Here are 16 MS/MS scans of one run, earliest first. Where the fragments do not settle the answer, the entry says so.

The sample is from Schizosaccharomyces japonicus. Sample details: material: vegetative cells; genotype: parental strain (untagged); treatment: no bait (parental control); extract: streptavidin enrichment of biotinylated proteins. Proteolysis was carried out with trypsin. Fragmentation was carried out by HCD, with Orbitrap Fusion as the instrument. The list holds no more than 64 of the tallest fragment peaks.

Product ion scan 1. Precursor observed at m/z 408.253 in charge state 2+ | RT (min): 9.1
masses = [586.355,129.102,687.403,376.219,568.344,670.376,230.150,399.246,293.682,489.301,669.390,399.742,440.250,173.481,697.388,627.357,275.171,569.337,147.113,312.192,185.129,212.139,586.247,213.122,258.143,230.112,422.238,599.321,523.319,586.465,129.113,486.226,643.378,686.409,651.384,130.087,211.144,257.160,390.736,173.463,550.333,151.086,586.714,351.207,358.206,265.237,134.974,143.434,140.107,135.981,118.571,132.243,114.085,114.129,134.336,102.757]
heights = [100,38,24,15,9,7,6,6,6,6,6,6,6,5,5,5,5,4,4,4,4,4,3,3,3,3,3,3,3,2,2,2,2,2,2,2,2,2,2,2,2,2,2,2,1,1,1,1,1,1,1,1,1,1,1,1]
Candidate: KTPLTQK, 0.99
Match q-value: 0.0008
What each peak is:
- y5, 586.355
- y1-H2O, 129.102
- y6, 687.403
- y3, 376.219
- y5-H2O, 568.344
- y6-NH3, 670.376
- b2, 230.150
- precursor-H2O++, 399.246
- y5++, 293.682
- y4, 489.301
- b6, 669.390
- precursor-NH3++, 399.742
- internal-PLTQ, 440.250
- y2, 275.171
- y1, 147.113
- internal-TPL, 312.192
- b2-H2O, 212.139
- b2-NH3, 213.122
- y2-NH3, 258.143
- internal-TQ, 230.112
- b5-H2O, 523.319
- b6-H2O, 651.384
- y1-NH3, 130.087
- internal-PL, 211.144
- y2-H2O, 257.160
- y3-H2O, 358.206

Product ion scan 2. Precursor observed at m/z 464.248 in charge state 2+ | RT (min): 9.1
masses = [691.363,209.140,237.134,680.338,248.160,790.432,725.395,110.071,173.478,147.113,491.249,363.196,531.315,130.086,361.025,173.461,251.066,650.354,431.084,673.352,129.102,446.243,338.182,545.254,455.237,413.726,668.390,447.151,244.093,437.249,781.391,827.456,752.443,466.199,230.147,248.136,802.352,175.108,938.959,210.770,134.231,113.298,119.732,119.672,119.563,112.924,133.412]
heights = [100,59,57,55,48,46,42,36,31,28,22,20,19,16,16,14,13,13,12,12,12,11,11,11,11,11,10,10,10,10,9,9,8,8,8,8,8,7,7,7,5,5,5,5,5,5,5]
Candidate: HVTVQDTK, 0.99
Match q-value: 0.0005
What each peak is:
- y6, 691.363
- a2, 209.140
- b2, 237.134
- b6, 680.338
- y2, 248.160
- y7, 790.432
- immonium H, 110.071
- y1, 147.113
- y4, 491.249
- y1-NH3, 130.086
- y6-H2O, 673.352
- y1-H2O, 129.102
- b3, 338.182
- precursor-H2O++, 455.237
- internal-QD, 244.093
- b4, 437.249
- b7, 781.391
- y2-H2O, 230.147

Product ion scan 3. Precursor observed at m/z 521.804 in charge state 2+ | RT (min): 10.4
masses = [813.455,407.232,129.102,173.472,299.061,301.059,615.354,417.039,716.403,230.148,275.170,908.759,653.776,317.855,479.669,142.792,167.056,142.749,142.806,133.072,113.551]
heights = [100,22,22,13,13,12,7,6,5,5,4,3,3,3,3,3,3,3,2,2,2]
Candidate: TKPTQQAIR, 0.90
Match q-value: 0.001
What each peak is:
- y7, 813.455
- y7++, 407.232
- y5, 615.354
- y6, 716.403
- b2, 230.148

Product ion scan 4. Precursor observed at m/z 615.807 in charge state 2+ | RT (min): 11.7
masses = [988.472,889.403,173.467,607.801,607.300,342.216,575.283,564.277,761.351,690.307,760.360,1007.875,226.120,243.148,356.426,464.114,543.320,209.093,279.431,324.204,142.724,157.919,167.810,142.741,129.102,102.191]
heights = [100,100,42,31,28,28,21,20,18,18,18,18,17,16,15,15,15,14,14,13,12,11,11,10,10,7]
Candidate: NKVEANGVEDR, 0.90
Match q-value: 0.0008
What each peak is:
- y9, 988.472
- y8, 889.403
- precursor-NH3++ iso1, 607.801
- precursor-NH3++, 607.300
- b3, 342.216
- y5, 575.283
- y7, 760.360
- b2-NH3, 226.120
- b2, 243.148
- b3-H2O, 324.204

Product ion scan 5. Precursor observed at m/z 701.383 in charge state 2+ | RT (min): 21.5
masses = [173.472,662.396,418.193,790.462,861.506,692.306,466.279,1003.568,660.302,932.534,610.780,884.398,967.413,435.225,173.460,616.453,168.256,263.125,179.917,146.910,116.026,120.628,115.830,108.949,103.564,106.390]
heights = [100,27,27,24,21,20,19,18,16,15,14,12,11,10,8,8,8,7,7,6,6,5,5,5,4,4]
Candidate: VNNAAAAGAPVPPPR, 0.90
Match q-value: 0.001
What each peak is:
- y6, 662.396
- y8, 790.462
- y9, 861.506
- y4, 466.279
- y11, 1003.568
- y10, 932.534

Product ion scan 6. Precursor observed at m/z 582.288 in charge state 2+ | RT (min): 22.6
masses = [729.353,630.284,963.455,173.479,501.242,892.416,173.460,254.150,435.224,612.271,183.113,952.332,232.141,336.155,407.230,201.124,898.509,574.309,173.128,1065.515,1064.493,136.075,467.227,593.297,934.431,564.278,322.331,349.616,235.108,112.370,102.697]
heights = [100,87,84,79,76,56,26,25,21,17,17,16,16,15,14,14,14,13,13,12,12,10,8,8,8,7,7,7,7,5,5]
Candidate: VTAYVEGPDGR, 0.99
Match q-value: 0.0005
What each peak is:
- y7, 729.353
- y6, 630.284
- y9, 963.455
- y5, 501.242
- y8, 892.416
- b3-H2O, 254.150
- b4, 435.224
- y6-H2O, 612.271
- b2-H2O, 183.113
- y2, 232.141
- internal-TAY, 336.155
- a4, 407.230
- b2, 201.124
- a2, 173.128
- y10, 1064.493
- immonium Y, 136.075
- internal-AY, 235.108

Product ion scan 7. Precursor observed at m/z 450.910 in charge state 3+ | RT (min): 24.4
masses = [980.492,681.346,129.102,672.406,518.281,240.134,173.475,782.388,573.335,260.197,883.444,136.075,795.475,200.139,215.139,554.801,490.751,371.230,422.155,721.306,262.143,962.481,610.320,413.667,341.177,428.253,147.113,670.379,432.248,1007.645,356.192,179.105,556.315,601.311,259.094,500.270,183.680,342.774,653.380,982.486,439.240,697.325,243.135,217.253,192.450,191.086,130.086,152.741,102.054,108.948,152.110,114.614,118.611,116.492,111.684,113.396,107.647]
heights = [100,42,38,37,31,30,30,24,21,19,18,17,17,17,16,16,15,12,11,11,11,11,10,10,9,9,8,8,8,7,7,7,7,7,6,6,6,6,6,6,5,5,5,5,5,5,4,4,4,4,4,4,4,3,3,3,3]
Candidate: LEKPTTYEEIK, 0.99
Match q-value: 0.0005
What each peak is:
- y8, 980.492
- y5, 681.346
- y1-H2O, 129.102
- y4, 518.281
- y6, 782.388
- y2, 260.197
- y7, 883.444
- immonium Y, 136.075
- a2, 215.139
- y9++, 554.801
- y8++, 490.751
- b3, 371.230
- internal-YEE, 422.155
- internal-PTTYEE, 721.306
- b8, 962.481
- y10-H2O++, 610.320
- y5++, 341.177
- internal-KPTT, 428.253
- y1, 147.113
- b6, 670.379
- internal-EE, 259.094
- y4-H2O, 500.270
- b2, 243.135
- y1-NH3, 130.086
- immonium E, 102.054

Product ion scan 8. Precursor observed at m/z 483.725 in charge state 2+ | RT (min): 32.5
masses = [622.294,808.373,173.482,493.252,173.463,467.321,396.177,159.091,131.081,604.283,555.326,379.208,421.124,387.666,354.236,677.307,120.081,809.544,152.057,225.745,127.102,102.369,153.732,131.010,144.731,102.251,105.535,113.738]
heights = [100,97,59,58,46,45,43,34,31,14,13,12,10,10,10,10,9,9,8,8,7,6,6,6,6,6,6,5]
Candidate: SAWENGFR, 0.99
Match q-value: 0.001
What each peak is:
- y5, 622.294
- y6, 808.373
- y4, 493.252
- y6-NH3++, 396.177
- immonium W, 159.091
- a2, 131.081
- y5-H2O, 604.283
- y3, 379.208
- immonium F, 120.081

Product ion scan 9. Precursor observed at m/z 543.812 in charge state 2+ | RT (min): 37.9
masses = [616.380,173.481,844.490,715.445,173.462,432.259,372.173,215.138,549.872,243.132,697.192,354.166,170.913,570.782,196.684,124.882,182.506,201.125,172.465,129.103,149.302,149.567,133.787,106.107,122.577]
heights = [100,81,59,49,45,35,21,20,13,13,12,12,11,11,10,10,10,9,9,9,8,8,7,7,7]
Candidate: ELEVAISAVR, 0.90
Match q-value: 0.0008
What each peak is:
- y6, 616.380
- y8, 844.490
- y7, 715.445
- y4, 432.259
- b3, 372.173
- a2, 215.138
- b2, 243.132
- b3-H2O, 354.166
- internal-IS, 201.125

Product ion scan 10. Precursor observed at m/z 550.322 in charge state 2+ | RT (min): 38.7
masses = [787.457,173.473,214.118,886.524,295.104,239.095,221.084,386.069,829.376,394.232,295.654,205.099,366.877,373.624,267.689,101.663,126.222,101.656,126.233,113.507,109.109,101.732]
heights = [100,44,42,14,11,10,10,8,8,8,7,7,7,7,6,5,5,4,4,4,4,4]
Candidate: VNVPTELSLK, 0.60
What each peak is:
- y7, 787.457
- b2, 214.118
- y8, 886.524
- y7++, 394.232

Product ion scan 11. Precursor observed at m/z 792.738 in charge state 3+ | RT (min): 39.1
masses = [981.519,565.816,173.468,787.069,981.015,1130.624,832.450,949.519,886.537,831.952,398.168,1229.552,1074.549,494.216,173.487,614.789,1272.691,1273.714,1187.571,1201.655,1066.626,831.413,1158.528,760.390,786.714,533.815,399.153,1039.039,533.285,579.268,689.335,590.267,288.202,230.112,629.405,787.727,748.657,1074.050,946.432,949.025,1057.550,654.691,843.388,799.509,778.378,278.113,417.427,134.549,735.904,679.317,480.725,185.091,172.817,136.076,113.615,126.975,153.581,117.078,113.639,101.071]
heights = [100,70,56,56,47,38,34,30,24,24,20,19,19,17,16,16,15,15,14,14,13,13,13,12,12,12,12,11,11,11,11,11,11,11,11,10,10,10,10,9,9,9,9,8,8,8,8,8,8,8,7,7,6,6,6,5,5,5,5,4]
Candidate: QTADPSNPGHVAAPM[+15.9949]SGIIVEIR, 0.90
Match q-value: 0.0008
What each peak is:
- y19++ iso1, 981.519
- y10++, 565.816
- precursor-NH3+++, 787.069
- y19++, 981.015
- y10, 1130.624
- y16++ iso1, 832.450
- y8, 886.537
- y16++, 831.952
- b4-H2O, 398.168
- b13-NH3, 1229.552
- y21++ iso1, 1074.549
- b10-H2O++, 494.216
- b13-H2O++, 614.789
- y12, 1272.691
- y11, 1201.655
- y10-CH4SO, 1066.626
- b12-NH3, 1158.528
- y10-CH4SO++, 533.815
- b4-NH3, 399.153
- internal-PGHVAA, 533.285
- b12-H2O++, 579.268
- internal-PSNPGH, 590.267
- y2, 288.202
- b2, 230.112
- y5, 629.405
- y21++, 1074.050
- y7, 799.509
- internal-PS, 185.091
- a1, 101.071

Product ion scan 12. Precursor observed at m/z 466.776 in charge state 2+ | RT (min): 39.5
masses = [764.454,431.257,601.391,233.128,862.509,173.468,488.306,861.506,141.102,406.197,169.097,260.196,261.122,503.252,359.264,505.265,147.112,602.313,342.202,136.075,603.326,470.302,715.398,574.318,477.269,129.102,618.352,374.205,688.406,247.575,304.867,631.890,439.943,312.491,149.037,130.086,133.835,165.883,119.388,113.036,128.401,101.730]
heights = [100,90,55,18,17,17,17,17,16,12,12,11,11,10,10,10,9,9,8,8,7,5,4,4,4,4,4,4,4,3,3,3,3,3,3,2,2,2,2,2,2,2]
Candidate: APYLEVLK, 0.99
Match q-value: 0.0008
What each peak is:
- y6, 764.454
- y7++, 431.257
- y5, 601.391
- internal-PY-CO, 233.128
- y7 iso1, 862.509
- y4, 488.306
- y7, 861.506
- a2, 141.102
- internal-YLE, 406.197
- b2, 169.097
- y2, 260.196
- internal-PY, 261.122
- internal-PYLE, 503.252
- y3, 359.264
- internal-YLEV, 505.265
- y1, 147.112
- internal-PYLEV, 602.313
- internal-LEV, 342.202
- immonium Y, 136.075
- internal-PYLEVL, 715.398
- y1-H2O, 129.102
- internal-PYL, 374.205
- y1-NH3, 130.086

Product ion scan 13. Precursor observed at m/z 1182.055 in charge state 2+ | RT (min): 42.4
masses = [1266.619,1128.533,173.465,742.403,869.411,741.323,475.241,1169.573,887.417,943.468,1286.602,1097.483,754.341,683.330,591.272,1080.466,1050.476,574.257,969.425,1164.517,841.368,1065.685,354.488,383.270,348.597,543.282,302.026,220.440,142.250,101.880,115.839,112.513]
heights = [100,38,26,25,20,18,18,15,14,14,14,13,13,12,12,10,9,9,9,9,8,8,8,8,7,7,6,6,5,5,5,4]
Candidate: YANELYSQQPPENSPGIWNR, 0.90
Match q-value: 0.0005
What each peak is:
- y11, 1266.619
- y6, 742.403
- y3, 475.241
- y10, 1169.573
- y8, 943.468
- b9, 1097.483
- b6, 754.341
- b5, 591.272
- b9-NH3, 1080.466
- b5-NH3, 574.257
- b8, 969.425
- b7, 841.368

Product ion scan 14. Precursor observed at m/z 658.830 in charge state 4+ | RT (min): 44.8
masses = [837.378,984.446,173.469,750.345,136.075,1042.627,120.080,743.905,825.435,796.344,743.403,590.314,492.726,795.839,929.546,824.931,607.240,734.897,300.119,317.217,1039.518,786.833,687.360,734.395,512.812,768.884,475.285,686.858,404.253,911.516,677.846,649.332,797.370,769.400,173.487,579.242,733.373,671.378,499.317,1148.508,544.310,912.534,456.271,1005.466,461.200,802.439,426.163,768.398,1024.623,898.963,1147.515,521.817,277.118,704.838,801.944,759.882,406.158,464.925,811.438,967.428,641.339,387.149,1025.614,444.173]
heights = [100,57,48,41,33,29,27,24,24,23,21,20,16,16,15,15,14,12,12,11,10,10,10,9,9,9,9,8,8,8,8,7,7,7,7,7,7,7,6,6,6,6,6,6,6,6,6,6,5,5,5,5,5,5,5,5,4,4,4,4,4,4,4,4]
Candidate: EKKPVYLAIPSDSGYFSC[+57.0215]DASGLK, 0.90
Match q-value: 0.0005
What each peak is:
- y8, 837.378
- y9, 984.446
- y7, 750.345
- immonium Y, 136.075
- b9, 1042.627
- immonium F, 120.080
- b14++ iso1, 743.905
- b15++ iso1, 825.435
- y15++ iso1, 796.344
- b14++, 743.403
- y6, 590.314
- y9++, 492.726
- y15++, 795.839
- b8, 929.546
- b15++, 824.931
- internal-PSDSGY, 607.240
- b14-NH3++, 734.897
- internal-PSD, 300.119
- y3, 317.217
- y15-H2O++, 786.833
- b14-H2O++, 734.395
- b9-H2O++, 512.812
- y5, 475.285
- y4, 404.253
- b12++, 671.378
- internal-PVYLA, 544.310
- b8-H2O++, 456.271
- b9-H2O, 1024.623
- y10, 1147.515
- b9++, 521.817
- y9-NH3, 967.428
- internal-PSDS, 387.149
- b9-NH3, 1025.614
- internal-PSDSG, 444.173

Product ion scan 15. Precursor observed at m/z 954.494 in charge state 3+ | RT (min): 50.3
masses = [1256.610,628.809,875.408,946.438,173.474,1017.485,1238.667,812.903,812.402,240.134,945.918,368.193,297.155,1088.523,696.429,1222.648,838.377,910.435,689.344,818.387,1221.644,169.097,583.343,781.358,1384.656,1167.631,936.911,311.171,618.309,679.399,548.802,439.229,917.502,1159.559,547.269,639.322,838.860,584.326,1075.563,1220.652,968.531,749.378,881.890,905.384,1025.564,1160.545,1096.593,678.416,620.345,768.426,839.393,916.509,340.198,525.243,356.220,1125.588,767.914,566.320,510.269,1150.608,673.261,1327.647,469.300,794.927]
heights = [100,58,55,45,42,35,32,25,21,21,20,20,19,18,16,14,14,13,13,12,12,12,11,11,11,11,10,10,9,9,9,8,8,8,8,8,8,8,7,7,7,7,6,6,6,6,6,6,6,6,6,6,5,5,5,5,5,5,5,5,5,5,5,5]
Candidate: ELLLNIGSGAGAAAPAAGAPAAAAGEAAAEEAK, 0.99
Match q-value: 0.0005
What each peak is:
- y14, 1256.610
- y14++, 628.809
- y9, 875.408
- y10, 946.438
- y11, 1017.485
- b14, 1238.667
- y19++ iso1, 812.903
- y19++, 812.402
- internal-AAP, 240.134
- internal-PAAGA, 368.193
- internal-PAAG, 297.155
- y12, 1088.523
- b6, 696.429
- b14-NH3 iso1, 1222.648
- y22-NH3++, 910.435
- y7, 689.344
- y8, 818.387
- b14-NH3, 1221.644
- internal-AP, 169.097
- b5, 583.343
- y16, 1384.656
- b13, 1167.631
- internal-AAAP, 311.171
- y6, 618.309
- b6-NH3, 679.399
- internal-PAAAAG, 439.229
- y13, 1159.559
- y5, 547.269
- b14-H2O, 1220.652
- b10, 968.531
- b11, 1025.564
- b12, 1096.593
- b6-H2O, 678.416
- y20-NH3++, 839.393
- b3, 356.220
- b5-NH3, 566.320
- b13-NH3, 1150.608
- y15, 1327.647
- b4, 469.300

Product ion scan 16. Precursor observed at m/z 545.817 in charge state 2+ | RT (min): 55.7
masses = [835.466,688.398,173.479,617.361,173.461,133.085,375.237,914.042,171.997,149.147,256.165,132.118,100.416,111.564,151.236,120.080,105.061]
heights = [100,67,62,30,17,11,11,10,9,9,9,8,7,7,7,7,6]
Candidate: AAIFAELLSR, 0.90
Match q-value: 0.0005
What each peak is:
- y7, 835.466
- y6, 688.398
- y5, 617.361
- y3, 375.237
- b3, 256.165
- immonium F, 120.080